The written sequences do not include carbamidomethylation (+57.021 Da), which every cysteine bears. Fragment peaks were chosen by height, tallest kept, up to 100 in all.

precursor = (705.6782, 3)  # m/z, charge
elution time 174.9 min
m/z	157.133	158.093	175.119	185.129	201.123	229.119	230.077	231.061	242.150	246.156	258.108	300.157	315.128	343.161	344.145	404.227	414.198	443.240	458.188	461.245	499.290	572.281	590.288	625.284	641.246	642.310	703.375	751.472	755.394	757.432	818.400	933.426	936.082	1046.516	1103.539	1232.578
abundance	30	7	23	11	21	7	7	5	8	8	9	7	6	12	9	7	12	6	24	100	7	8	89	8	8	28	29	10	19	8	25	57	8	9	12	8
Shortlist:
- ALNDLDIQEGLDDLEGSAAR: 99%
Calculated monoisotopic mass: 2114.0128 Da; Mass error: +0.0 ppm; Matched intensity: 94%; Source protein: Ribonucleoside-diphosphate reductase subunit beta (nrdB, Q9I4I2); Taxon: Pseudomonas aeruginosa; Precursor neutral mass: 2114.013 Da; Residues whose order the peaks leave open: A1-L2, N3-D4, L5-D6, S17-A18
Fragment ions: y1+ (175.119), y2+ (246.156), y4+ (404.227), y5+ (461.245), y6+ (590.288), y7+ (703.375), y8+ (818.400), y9+ (933.426), y10+ (1046.516), y11+ (1103.539), y12+ (1232.578), b2+ (185.129), b4+ (414.198), b6+ (642.310), b7+ (755.394), y1-NH3+ (158.093), y5-H2O+ (443.240), y6-H2O+ (572.281), b6-NH3+ (625.284), a2+ (157.133), internal DL-CO (201.123), internal DL (229.119), internal ND (230.077), internal DD (231.061), internal IQ (242.150), internal QE (258.108), internal EGL (300.157), internal QEG (315.128), internal LND (343.161), internal DLD (344.145), internal NDLD (458.188)

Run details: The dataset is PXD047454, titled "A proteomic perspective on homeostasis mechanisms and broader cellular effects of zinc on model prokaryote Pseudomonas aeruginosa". organism=Pseudomonas aeruginosa PAO1. Conditions of this sample: material: cells; medium: M9 minimal medium; time: 16 h (mid-log phase). Protein cleavage by trypsin. Data acquired on Q Exactive.